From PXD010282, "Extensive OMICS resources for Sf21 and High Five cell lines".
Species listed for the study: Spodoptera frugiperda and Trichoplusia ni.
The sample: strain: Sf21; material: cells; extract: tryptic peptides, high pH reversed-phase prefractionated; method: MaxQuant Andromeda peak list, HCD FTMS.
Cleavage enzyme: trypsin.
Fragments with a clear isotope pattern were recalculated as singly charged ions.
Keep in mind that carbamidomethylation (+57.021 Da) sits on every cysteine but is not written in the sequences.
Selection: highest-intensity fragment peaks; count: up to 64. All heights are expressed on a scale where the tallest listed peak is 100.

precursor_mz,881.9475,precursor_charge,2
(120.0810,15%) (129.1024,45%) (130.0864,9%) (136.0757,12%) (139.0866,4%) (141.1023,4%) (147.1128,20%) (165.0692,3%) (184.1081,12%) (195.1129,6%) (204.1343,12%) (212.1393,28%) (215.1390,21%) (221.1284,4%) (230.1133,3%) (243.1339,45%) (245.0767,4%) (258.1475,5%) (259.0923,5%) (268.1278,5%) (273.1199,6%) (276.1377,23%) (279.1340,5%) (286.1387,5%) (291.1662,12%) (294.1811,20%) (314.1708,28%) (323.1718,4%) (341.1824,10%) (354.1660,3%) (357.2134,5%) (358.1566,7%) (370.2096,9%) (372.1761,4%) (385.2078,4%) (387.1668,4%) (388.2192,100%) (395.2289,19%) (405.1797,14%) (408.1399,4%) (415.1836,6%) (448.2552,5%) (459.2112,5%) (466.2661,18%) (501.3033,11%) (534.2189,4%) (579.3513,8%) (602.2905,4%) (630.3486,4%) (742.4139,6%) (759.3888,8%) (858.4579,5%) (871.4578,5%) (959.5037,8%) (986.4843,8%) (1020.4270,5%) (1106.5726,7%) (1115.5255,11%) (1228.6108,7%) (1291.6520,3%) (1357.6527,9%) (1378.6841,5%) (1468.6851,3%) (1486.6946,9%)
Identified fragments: {"147.1128": "y1", "204.1343": "y2", "291.1662": "y3", "388.2192": "y4", "501.3033": "y5", "630.3486": "y6", "759.3888": "y7", "858.4579": "y8", "959.5037": "y9", "1106.5726": "y10", "1291.6520": "y12", "1378.6841": "y13", "243.1339": "b2", "314.1708": "b3", "385.2078": "b4", "129.1024": "y1-H2O", "130.0864": "y1-NH3", "370.2096": "y4-H2O", "1357.6527": "b13-H2O", "215.1390": "a2", "357.2134": "a4", "230.1133": "int AAS", "259.0923": "int EE", "273.1199": "int SGQ", "354.1660": "int EEI-H2O", "372.1761": "int EEI", "459.2112": "int TVEE", "120.0810": "imm(F)"}
Proposed sequence: LEAASGQFTVEEIPSGK
Match probability: 99%
Molecular formula: C77H123N19O28
Theoretical neutral mass: 1761.8785 Da
Precursor mass error: +1.1 ppm
Backbone bonds with an ion: 14 of 16
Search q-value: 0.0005
Stretches of unproven order: L1-E2, G6-Q7